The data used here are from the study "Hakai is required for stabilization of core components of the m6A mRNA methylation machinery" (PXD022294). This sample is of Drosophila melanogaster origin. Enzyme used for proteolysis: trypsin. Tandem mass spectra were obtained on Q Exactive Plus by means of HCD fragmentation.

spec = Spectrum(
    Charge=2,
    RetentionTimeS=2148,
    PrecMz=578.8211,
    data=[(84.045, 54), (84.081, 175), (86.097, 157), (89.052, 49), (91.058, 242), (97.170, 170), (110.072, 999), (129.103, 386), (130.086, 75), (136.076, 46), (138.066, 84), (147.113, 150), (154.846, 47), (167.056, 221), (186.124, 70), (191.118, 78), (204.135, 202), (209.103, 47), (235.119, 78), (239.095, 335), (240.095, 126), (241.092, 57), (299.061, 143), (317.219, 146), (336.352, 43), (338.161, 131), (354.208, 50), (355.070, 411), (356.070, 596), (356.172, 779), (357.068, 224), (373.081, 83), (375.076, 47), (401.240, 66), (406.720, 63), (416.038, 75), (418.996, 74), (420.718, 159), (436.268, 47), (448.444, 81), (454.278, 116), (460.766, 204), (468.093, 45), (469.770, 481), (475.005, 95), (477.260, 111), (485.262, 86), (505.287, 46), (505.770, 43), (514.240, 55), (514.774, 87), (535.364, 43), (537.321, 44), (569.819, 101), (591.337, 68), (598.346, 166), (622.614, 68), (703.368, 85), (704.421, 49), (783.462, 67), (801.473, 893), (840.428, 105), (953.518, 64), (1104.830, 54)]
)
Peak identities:
147.113 → y1
204.135 → y2
317.219 → y3
454.278 → y4
591.337 → y5
704.421 → y6
801.473 → y7
401.240 → y7(2+)
469.770 → y8(2+)
505.287 → y9(2+)
356.172 → b3
703.368 → b6
840.428 → b7
420.718 → b7(2+)
953.518 → b8
477.260 → b8(2+)
505.770 → b9(2+)
129.103 → y1-H2O
130.086 → y1-NH3
186.124 → y2-H2O
436.268 → y4-H2O
338.161 → b3-H2O
191.118 → a2
569.819 → parent-H2O(2+)
209.103 → int. AH
235.119 → int. HP
485.262 → int. HPLH
598.346 → int. PLHHL
84.081 → imm K-NH3
86.097 → imm L/I
110.072 → imm H
Potential peptides:
1. FAHPLHHLGK - 99%
Modified residues: none; Elemental formula: C55H81N17O11; Calculated monoisotopic mass: 1155.6301 Da; Precursor mass error: -2.2 ppm; Cleavages seen: 9 of 9; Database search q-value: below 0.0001; Neutral mass: 1155.628 Da